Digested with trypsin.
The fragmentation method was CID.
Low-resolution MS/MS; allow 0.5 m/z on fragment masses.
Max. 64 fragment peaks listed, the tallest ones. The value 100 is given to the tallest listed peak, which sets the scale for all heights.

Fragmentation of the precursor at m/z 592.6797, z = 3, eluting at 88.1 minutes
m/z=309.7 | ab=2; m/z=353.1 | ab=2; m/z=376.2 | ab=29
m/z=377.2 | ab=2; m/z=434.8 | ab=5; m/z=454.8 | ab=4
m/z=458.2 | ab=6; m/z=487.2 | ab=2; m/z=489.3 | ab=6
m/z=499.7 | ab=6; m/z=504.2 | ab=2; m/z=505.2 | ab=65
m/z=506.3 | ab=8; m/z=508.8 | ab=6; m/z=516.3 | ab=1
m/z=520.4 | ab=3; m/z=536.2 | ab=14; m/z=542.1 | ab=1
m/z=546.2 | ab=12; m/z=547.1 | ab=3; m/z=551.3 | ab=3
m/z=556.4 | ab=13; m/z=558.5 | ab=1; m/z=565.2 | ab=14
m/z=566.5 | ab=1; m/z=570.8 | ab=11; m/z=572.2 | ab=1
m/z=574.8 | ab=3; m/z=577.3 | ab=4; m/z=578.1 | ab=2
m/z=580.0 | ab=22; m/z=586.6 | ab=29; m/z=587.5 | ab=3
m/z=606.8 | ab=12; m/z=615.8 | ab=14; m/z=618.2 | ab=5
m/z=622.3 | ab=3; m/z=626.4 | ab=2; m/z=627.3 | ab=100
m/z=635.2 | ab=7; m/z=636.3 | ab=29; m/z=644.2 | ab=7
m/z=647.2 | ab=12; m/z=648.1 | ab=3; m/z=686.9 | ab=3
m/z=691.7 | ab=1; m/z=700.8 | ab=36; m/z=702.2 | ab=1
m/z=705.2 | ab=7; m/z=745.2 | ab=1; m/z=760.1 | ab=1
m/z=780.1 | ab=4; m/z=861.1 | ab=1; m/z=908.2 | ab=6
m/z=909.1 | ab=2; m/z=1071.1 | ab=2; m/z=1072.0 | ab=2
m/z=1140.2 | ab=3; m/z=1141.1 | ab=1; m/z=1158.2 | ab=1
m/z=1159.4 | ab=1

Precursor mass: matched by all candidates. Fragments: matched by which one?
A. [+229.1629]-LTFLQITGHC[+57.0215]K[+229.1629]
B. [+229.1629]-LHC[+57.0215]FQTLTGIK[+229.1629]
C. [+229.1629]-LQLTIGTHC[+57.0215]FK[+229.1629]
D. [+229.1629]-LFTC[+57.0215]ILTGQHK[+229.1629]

Choice B ([+229.1629]-LHC[+57.0215]FQTLTGIK[+229.1629]). b and y ions with a match: 3 for A, 12 for B, 6 for C and 3 for D.

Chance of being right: 99%
Fragment ions: 376.2: y1, 377.2: y1 M+1, 458.2: b5(2+), 489.3: y2, 499.7: b6-18(2+), 508.8: b6(2+), 546.2: y3, 547.1: y3 M+1, 556.4: b7-18(2+), 565.2: b7(2+), 586.6: prec-18(3+), 606.8: b8-18(2+), 615.8: b8(2+), 622.3: b3-18, 644.2: b9(2+), 647.2: y4, 648.1: y4 M+1, 700.8: b10(2+)